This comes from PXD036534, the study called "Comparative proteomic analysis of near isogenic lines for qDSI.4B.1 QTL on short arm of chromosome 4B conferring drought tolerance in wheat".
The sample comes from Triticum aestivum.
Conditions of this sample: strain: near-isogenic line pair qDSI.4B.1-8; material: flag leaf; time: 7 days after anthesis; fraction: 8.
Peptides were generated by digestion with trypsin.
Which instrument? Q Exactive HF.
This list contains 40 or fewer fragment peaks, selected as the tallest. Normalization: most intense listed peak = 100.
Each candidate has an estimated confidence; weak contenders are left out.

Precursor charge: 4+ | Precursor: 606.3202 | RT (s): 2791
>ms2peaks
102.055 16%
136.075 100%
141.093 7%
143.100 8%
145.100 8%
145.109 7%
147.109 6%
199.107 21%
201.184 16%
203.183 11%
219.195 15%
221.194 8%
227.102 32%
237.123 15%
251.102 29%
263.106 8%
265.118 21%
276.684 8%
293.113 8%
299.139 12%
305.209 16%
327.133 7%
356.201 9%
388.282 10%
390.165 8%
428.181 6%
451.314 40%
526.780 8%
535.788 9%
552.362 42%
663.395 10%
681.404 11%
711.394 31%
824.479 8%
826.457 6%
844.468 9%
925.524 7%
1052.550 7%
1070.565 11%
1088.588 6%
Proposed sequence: DYK(itraq8)LTYYTPEYETK(itraq8) (confidence 99%)
Mods: an iTRAQ 8-plex tag on K3 and an iTRAQ 8-plex tag on K14
Chemical formula: C99[13C]14H168N22[15N]2O34
Calculated monoisotopic mass: 2421.2565 Da
Precursor error: -2.0 ppm
Observed mass: 2421.252 Da
Ions assigned: 136.08 is imm(Y) | 552.36 is y2 | 451.31 is y1 | 227.10 is PE internal | 711.39 is b3 | 251.10 is a2 | 199.11 is TP internal | 265.12 is TY internal | 305.21 is tag ion | 102.06 is imm(E) | 237.12 is TY-CO internal | 299.14 is YY-CO internal | 1070.57 is y6 | 681.40 is y3 | 663.40 is y3-H2O | 844.47 is y4 | 356.20 is b3++ | 535.79 is y6++ | 390.17 is PEY internal | 526.78 is y6-H2O++ | 293.11 is EY internal | 824.48 is b4 | 276.68 is y2++ | 327.13 is YY internal | 925.52 is b5 | 1052.55 is y6-H2O | 826.46 is y4-H2O | 428.18 is TYY internal | 1088.59 is b6